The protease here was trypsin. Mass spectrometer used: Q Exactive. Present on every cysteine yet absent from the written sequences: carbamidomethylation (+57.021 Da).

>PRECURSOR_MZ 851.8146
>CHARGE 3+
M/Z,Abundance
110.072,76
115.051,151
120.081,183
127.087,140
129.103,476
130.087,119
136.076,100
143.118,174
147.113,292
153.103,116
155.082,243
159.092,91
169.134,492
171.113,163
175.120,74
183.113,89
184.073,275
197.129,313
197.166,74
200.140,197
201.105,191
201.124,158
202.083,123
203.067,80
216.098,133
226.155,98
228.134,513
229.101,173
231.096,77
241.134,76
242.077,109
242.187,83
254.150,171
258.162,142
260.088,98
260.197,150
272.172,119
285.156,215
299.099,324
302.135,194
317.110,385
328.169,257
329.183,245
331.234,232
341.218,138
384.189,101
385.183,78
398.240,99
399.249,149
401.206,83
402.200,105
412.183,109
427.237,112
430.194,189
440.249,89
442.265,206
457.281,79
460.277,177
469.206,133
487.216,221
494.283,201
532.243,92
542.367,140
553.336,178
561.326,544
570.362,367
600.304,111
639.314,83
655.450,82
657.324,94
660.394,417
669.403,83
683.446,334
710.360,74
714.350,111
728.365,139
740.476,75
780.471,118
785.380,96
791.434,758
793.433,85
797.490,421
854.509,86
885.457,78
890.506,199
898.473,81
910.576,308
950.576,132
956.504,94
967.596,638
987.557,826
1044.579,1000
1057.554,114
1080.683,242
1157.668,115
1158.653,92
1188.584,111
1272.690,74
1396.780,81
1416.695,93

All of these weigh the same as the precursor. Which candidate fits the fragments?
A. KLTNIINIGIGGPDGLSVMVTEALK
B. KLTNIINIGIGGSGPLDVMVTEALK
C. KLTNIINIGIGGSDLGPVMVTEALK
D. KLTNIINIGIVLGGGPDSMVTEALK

Candidate C. Counting the matched b and y ions gives 17 for A, 18 for B, 23 for C and 16 for D.

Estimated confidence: 0.99
What each peak is:
* 115.051 = int(GG)
* 127.087 = int(GP-CO)
* 129.103 = y1-H2O
* 130.087 = y1-NH3
* 143.118 = int(IG-CO)
* 147.113 = y1
* 155.082 = int(GP)
* 169.134 = int(PV-CO)
* 171.113 = int(IG)
* 183.113 = int(VT-H2O)
* 184.073 = int(GGS-H2O)
* 197.129 = int(PV)
* 200.140 = int(NI-CO)
* 201.124 = int(VT)
* 202.083 = int(GGS)
* 203.067 = int(SD)
* 216.098 = int(TN)
* 228.134 = int(NI)
* 231.096 = int(TE)
* 242.077 = int(GSD-H2O)
* 242.187 = b2
* 254.150 = int(GPV)
* 260.088 = int(GSD)
* 260.197 = y2
* 285.156 = int(NIG)
* 302.135 = int(TEA)
* 317.110 = int(GGSD)
* 328.169 = int(PVM)
* 329.183 = int(LTN)
* 331.234 = y3
* 341.218 = int(NII)
* 398.240 = int(INIG)
* 399.249 = b7++
* 401.206 = int(VTEA)
* 427.237 = int(PVMV)
* 440.249 = b4-NH3
* 442.265 = y4-H2O
* 457.281 = b4
* 460.277 = y4
* 494.283 = y9++
* 542.367 = a5
* 553.336 = b5-NH3
* 561.326 = y5
* 570.362 = b5
* 655.450 = a6
* 660.394 = y6
* 683.446 = b6
* 780.471 = b7-NH3
* 791.434 = y7
* 797.490 = b7
* 890.506 = y8
* 910.576 = b8
* 950.576 = b9-NH3
* 967.596 = b9
* 987.557 = y9
* 1044.579 = y10
* 1080.683 = b10
* 1157.668 = y11
* 1272.690 = y12
* 1396.780 = b14